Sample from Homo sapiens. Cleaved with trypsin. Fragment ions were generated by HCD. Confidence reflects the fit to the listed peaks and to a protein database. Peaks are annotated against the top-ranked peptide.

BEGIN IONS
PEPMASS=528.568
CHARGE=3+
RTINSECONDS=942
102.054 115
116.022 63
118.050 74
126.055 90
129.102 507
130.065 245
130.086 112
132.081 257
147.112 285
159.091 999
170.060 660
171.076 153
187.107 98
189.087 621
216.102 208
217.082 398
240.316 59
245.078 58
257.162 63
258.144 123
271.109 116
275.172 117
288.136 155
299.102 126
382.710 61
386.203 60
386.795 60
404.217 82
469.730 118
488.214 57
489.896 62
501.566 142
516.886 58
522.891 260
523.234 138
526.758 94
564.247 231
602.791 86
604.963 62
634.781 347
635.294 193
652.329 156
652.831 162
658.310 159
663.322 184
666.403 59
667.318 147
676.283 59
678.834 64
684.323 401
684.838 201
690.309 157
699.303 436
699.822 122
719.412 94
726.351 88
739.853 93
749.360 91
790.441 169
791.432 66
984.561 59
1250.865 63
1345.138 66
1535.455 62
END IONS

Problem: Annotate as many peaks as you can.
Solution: 159.091 -> imm. W, 129.102 -> y1-H2O, 699.303 -> y11 2+, 634.781 -> y10 2+, 147.112 -> y1, 522.891 -> prec-NH3 3+, 564.247 -> y4, 663.322 -> y5, 690.309 -> y11-H2O 2+, 288.136 -> a2, 258.144 -> y2-NH3, 469.730 -> y7 2+, 275.172 -> y2, 102.054 -> imm. E, 130.086 -> y1-NH3, 404.217 -> y3, 257.162 -> y2-H2O, 386.203 -> y3-H2O

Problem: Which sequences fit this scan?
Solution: WESENKM[Oxidation]VC[Carbamidomethyl]EQK, 90%

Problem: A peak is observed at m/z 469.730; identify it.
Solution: You are looking at y7 2+ at m/z 469.730, which corresponds to the last 7 residues (KMVCEQK), charge 2+.

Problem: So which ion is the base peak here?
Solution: Ion imm. W is the peak at m/z 159.091: the immonium ion of tryptophan.

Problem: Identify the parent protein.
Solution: Cellular retinoic acid-binding protein 2 (CRABP2, P29373), residues 88 to 99.